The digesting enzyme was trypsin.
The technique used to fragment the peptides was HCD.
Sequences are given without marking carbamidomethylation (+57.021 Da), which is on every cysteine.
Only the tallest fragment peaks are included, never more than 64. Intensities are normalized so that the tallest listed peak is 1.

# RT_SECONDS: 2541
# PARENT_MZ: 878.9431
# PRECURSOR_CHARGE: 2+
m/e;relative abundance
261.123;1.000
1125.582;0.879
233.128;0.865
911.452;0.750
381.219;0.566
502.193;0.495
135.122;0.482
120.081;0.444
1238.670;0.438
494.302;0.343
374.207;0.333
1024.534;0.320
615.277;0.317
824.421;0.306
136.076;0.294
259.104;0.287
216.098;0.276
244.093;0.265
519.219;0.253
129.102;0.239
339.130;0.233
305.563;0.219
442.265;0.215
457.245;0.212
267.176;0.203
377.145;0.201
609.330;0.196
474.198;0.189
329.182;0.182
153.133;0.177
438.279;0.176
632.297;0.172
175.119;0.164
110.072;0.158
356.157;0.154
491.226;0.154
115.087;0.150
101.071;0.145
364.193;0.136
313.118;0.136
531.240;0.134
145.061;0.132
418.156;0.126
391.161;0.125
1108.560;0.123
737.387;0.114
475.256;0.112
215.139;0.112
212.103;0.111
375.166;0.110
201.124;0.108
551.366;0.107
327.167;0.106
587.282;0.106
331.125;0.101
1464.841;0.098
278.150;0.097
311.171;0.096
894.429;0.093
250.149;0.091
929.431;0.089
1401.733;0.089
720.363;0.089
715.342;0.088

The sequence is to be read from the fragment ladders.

Since the precursor at m/z 878.9431 has charge 2+, its neutral mass is 1755.872 Da.

y ions, from the C-terminus, starting at water plus a proton (19.018):
y1 153.133: +134.115 = K(+6.02)
y2 267.176: +114.043 = N
y3 381.219: +114.043 = N
y4 494.302: +113.083 = L/I
y5 609.330: +115.028 = D
y6 737.387: +128.057 = Q
y7 824.421: +87.034 = S
y8 911.452: +87.031 = S
y9 1024.534: +113.082 = L/I
y10 1125.582: +101.048 = T
y11 1238.670: +113.088 = L/I
y12 1401.733: +163.063 = Y
Going from the last y ion to the whole peptide (MH+): 355.15 = an open gap

b series | from N-terminus | start H+ (1.007):
b2 145.061: +144.054 = a gap that fits G + S (order open)
b3 259.104: +114.043 = N
b4 356.157: +97.053 = P
b5 519.219: +163.062 = Y
b6 632.297: +113.078 = L/I

What the steps support is [gap 144.054]NPYLTLSSQDLNNK(+6.02); they leave the rest open. I and L are not distinguished.

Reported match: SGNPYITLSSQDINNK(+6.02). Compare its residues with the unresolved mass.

The gap of 144.054 is SG, calculated 144.053.
Total: 1755.873 Da calculated, 1755.872 Da from the precursor.

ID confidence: secure, 99%
Peak labels: 153.13 = y1; 267.18 = y2; 381.22 = y3; 494.30 = y4; 609.33 = y5; 737.39 = y6; 824.42 = y7; 911.45 = y8; 1024.53 = y9; 1125.58 = y10; 1238.67 = y11; 1401.73 = y12; 145.06 = b2; 259.10 = b3; 356.16 = b4; 519.22 = b5; 632.30 = b6; 135.12 = y1-H2O; 250.15 = y2-NH3; 364.19 = y3-NH3; 720.36 = y6-NH3; 894.43 = y8-NH3; 1108.56 = y10-NH3; 339.13 = b4-NH3; 502.19 = b5-NH3; 615.28 = b6-NH3; 715.34 = b7-H2O; 491.23 = a5; 201.12 = internal-LS; 212.10 = internal-NP; 215.14 = internal-IT; 216.10 = internal-SQ; 233.13 = internal-PY-CO; 244.09 = internal-QD; 261.12 = internal-PY; 331.13 = internal-SQD; 374.21 = internal-PYI; 375.17 = internal-NPY; 418.16 = internal-SSQD; 475.26 = internal-PYIT; 101.07 = imm(Q); 136.08 = imm(Y)